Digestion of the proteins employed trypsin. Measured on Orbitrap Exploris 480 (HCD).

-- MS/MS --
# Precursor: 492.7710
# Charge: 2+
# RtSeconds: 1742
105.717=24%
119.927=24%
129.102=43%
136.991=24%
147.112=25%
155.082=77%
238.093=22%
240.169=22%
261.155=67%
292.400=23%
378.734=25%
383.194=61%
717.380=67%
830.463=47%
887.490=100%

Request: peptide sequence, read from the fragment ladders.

The 2+ precursor at m/z 492.7710 corresponds to a neutral mass of 983.527 Da.

We read the y series from the C-terminus, starting from water plus a proton (19.018):
y1 147.112: +128.094 = K
y2 261.155: +114.043 = N
y 717.380: +456.225 = a gap, left open
y 830.463: +113.083 = L/I
y 887.490: +57.027 = G
Gap from the last y ion to MH+: 97.04 = P

The b series is read from the N-terminus and starts from a proton (1.007):
b2 155.082: +154.075 = a gap that could be G + P
b4 383.194: +228.112 = a gap that could be D + L/I, or E + V, or M + P

From b 383.194, y 717.380 and the neutral mass: 115.03 = D
From b 383.194, y 261.155 and the neutral mass: 341.19 = a gap, left open

So far the sequence reads PGLD{341.19}NK, with masses in place of the unread parts. Any L could be I.

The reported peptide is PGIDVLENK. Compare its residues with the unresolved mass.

Gap 341.19 -> VLE (341.195)
The peptide's calculated mass is 983.529 Da.

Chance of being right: 0.99
Peak labels: 147.112 -> y1, 261.155 -> y2, 717.380 -> y6, 830.463 -> y7, 887.490 -> y8, 155.082 -> b2, 383.194 -> b4, 129.102 -> y1-H2O, 240.169 -> a3